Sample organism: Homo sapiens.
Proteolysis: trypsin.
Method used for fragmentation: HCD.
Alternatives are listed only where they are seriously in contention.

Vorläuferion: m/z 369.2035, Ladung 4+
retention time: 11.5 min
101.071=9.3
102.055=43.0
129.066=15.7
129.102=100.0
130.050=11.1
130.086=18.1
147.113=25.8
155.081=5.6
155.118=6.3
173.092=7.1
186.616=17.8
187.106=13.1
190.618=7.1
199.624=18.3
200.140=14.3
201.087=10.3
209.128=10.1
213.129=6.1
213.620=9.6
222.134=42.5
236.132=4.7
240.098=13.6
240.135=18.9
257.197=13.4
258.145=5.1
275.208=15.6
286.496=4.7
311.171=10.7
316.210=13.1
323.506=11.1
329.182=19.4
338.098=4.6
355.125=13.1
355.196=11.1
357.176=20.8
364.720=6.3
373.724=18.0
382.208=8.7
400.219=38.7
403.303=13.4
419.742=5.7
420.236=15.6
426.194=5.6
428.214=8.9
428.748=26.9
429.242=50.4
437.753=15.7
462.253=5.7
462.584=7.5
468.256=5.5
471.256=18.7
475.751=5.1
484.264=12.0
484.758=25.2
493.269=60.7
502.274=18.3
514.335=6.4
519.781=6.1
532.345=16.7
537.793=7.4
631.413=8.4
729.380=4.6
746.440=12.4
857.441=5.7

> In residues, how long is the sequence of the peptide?
13 amino acid residues.

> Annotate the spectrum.
y1 at 147.11 | y2 at 275.21 | y3 at 403.30 | y4 at 532.35 | y5 at 631.41 | y5(2+) at 316.21 | y6 at 746.44 | y6(2+) at 373.72 | y7(2+) at 437.75 | y8(2+) at 502.27 | y9(2+) at 537.79 | y12(3+) at 468.26 | b2 at 200.14 | b3 at 329.18 | b4 at 400.22 | b5 at 471.26 | b5(2+) at 236.13 | y1-18 at 129.10 | y1-17 at 130.09 | y2-18 at 257.20 | y4-18 at 514.34 | y6-18(2+) at 364.72 | y7-18(2+) at 428.75 | y7-17(2+) at 429.24 | y8-18(2+) at 493.27 | b3-18 at 311.17 | b4-18 at 382.21 | internal-EA-28 at 173.09 | internal-EA at 201.09 | internal-KE-18 at 240.14 | internal-KE at 258.15 | imm(Q) at 101.07 | imm(E) at 102.06

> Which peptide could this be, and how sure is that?
1. AKEAAEQDVEKKK	99%

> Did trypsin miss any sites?
3, C-terminal to K2, K11 and K12.